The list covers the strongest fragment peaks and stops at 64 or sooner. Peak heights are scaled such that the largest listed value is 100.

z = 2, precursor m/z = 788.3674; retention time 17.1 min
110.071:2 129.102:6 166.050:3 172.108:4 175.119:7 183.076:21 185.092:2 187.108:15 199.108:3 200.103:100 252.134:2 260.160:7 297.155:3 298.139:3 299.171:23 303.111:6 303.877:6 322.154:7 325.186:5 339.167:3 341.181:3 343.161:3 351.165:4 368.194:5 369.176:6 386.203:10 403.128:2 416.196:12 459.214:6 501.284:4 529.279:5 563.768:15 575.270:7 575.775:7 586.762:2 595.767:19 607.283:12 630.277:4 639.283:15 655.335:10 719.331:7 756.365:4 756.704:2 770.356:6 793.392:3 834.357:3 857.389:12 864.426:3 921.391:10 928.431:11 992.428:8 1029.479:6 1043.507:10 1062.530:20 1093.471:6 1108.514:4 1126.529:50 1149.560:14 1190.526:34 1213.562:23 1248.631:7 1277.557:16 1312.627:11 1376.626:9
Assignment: AQVSPTASDM(ox)LHM(ox)R
Assignment confidence: 99%
Competing matches: none
Mods: oxidation on M10 and oxidation on M13
Formula: C63H106N20O23S2
Calculated mass: 1574.7181 Da
Error: +1.4 ppm
Bonds covered: 11 of 13
Species: Homo sapiens
Neutral mass: 1574.720 Da
Order taken from the database: A1-Q2, M10-L11
Ions assigned:
175.119  y1
322.154  y2
459.214  y3
719.331  y5
834.357  y6
921.391  y7
992.428  y8
1093.471  y9
1190.526  y10
595.767  y10++
1277.557  y11
639.283  y11++
1376.626  y12
200.103  b2
299.171  b3
386.203  b4
655.335  b7
770.356  y6-CH4SO
857.389  y7-CH4SO
928.431  y8-CH4SO
1029.479  y9-CH4SO
1126.529  y10-CH4SO
563.768  y10-CH4SO++
586.762  y10-H2O++
1213.562  y11-CH4SO
607.283  y11-CH4SO++
630.277  y11-H2O++
1312.627  y12-CH4SO
183.076  b2-NH3
368.194  b4-H2O
369.176  b4-NH3
172.108  a2
756.365  p-CH4SO++
185.092  int(SP)
187.108  int(VS)
199.108  int(PT)
110.071  imm(H)

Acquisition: The sample was sourced from Homo sapiens. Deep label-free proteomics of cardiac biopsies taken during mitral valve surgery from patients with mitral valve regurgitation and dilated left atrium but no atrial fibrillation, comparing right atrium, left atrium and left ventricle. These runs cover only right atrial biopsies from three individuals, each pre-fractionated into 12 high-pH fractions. Tissue homogenized, TCA precipitated, reduced/alkylated, Lys-C/trypsin in-solution digest, C18 SepPak desalting, high-pH reversed-phase prefractionation into 12 fractions; nano-LC C18 1 h gradient, Q Exactive HF, positive ESI, data-dependent Top12 HCD. Experimental condition: material: right atrium biopsy; clinical group: mitral valve regurgitation; fraction: 1. Protease used: trypsin. The method of fragmentation was HCD.